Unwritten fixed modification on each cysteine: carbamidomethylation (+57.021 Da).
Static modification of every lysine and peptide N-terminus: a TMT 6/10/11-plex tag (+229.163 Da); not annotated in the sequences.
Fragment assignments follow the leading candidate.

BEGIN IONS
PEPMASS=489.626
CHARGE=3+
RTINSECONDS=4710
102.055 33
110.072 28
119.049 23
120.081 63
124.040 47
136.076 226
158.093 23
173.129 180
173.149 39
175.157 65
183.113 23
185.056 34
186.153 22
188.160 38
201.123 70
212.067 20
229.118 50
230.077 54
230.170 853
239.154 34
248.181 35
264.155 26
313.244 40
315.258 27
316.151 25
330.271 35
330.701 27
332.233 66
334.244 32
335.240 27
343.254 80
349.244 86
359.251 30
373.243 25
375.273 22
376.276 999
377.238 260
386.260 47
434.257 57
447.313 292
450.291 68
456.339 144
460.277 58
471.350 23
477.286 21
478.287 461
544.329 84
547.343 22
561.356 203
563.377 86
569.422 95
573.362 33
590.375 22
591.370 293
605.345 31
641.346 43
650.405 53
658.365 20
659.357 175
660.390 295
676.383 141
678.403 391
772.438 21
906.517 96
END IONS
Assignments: y1 376.28, y2 447.31, y3 561.36, y4 676.38, b1 377.24, b2 478.29, b3 591.37, b4 678.40, b6 906.52, y1-17 359.25, y3-17 544.33, y4-17 659.36, y5-17 772.44, b2-18 460.28, b3-18 573.36, b4-18 660.39, a1 349.24, a2 450.29, a3 563.38, a4 650.41, int(IS-28) 173.13, int(IS-18) 183.11, int(IS) 201.12, int(ID) 229.12, int(DN) 230.08, int(SID) 316.15, imm F 120.08, intact tag 230.17
First choice: FTISIDNAK
Est. probability: 0.99
Elemental formula: C61[13C]8H113N13[15N]2O19 | Monoisotopic mass: 1465.8546 Da | Share of listed intensity explained: 77% | Backbone bonds with an ion: 8 of 8 | Taxon: Felis catus | Measured neutral mass: 1465.856 Da

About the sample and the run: Species: Felis catus. Sample details: material: serum. The peptides come from proteins digested with trypsin. These spectra were measured on Q Exactive.